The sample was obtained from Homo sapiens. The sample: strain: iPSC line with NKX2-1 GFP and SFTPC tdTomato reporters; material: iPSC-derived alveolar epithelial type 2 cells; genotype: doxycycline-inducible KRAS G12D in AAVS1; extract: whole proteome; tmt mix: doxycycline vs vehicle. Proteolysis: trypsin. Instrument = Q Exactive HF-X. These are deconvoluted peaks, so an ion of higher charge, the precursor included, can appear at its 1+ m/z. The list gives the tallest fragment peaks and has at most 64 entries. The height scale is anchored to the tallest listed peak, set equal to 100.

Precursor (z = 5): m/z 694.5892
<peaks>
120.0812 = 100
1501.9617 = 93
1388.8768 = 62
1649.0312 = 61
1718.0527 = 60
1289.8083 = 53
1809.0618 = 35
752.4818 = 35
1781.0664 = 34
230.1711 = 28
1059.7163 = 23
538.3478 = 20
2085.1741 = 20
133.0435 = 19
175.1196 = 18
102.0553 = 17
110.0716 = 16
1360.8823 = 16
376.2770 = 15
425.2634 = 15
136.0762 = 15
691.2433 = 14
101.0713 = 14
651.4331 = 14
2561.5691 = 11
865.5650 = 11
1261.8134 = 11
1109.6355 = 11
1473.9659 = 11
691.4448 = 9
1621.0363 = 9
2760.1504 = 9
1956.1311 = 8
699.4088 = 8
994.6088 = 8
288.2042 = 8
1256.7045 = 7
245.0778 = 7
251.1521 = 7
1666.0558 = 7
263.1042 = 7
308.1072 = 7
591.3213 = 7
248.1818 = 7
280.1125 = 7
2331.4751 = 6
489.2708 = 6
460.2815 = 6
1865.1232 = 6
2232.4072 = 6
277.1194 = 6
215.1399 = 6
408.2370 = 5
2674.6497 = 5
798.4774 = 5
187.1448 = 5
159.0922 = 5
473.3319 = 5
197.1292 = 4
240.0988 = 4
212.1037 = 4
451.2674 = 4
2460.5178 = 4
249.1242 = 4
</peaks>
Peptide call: (+229.16)-K(+229.16)K(+229.16)DTEVLFC(+57.02)FEQFDELTLLHLR
Estimated confidence: 99%
Next best: none
Modified residues: a TMT 6/10/11-plex tag on the N-terminus, a TMT 6/10/11-plex tag on K1, a TMT 6/10/11-plex tag on K2 and carbamidomethylation on C9 | Molecular formula: C151[13C]12H257N34[15N]3O43S | Calculated monoisotopic mass: 3467.9095 Da | Share of listed intensity explained: 79% | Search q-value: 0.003 | Protein's organism: Homo sapiens | Observed mass: 3467.910 Da
Identified fragments: 101.0713 [Q immonium] | 102.0553 [E immonium] | 110.0716 [H immonium] | 120.0812 [F immonium] | 133.0435 [C(cam) immonium] | 175.1196 [y1] | 187.1448 [int(LT-CO)] | 197.1292 [int(LT-H2O)] | 215.1399 [int(LT)] | 230.1711 [whole tag] | 245.0778 [int(DE)] | 249.1242 [int(FE-CO)] | 251.1521 [int(LH)] | 263.1042 [int(FD)] | 277.1194 [int(FE)] | 280.1125 [int(FC(+57.02)-CO)] | 288.2042 [y2] | 308.1072 [int(FC(+57.02))] | 408.2370 [y3-NH3] | 425.2634 [y3] | 489.2708 [int(EVLF)] | 538.3478 [y4] | 651.4331 [y5] | 752.4818 [y6] | 865.5650 [y7] | 994.6088 [y8] | 1059.7163 [b3] | 1109.6355 [y9] | 1256.7045 [y10] | 1261.8134 [a5] | 1289.8083 [b5] | 1360.8823 [a6] | 1388.8768 [b6] | 1473.9659 [a7] | 1501.9617 [b7] | 1621.0363 [a8] | 1649.0312 [b8] | 1781.0664 [a9] | 1809.0618 [b9] | 1956.1311 [b10] | 2085.1741 [b11]